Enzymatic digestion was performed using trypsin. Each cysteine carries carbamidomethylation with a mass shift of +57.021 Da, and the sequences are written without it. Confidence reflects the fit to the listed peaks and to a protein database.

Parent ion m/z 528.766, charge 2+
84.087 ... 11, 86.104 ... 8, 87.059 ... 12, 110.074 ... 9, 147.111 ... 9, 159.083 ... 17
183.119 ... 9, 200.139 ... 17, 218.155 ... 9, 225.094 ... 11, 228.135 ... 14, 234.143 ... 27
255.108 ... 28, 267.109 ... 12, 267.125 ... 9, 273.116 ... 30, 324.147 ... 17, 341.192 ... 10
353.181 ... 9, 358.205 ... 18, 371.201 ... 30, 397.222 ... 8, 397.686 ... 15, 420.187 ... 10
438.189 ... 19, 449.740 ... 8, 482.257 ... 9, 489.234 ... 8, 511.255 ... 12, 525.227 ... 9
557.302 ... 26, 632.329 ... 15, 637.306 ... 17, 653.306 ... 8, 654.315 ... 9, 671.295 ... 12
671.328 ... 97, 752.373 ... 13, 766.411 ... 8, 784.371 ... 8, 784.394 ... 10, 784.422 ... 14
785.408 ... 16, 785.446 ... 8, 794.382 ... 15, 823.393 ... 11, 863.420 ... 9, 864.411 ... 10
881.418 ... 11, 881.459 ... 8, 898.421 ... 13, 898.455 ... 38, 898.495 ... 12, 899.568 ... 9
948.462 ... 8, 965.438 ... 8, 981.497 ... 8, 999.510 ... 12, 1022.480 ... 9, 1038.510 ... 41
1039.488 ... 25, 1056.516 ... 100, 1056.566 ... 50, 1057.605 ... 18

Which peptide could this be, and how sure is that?
GTNINWHSK
Confidence: 0.99
Other candidates: none in contention

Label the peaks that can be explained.
671.33 y5
898.46 y7
371.20 y3
273.12 b3
255.11 b3-H2O
234.14 y2
438.19 int. NWH
784.42 y6
999.51 y8
881.42 y7-NH3
823.39 b7
110.07 immonium H
147.11 y1
981.50 y8-H2O
653.31 y5-H2O
766.41 y6-H2O

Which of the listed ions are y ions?
y1, y2, y3, y5, y6, y7 and y8.

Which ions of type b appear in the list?
b3 and b7.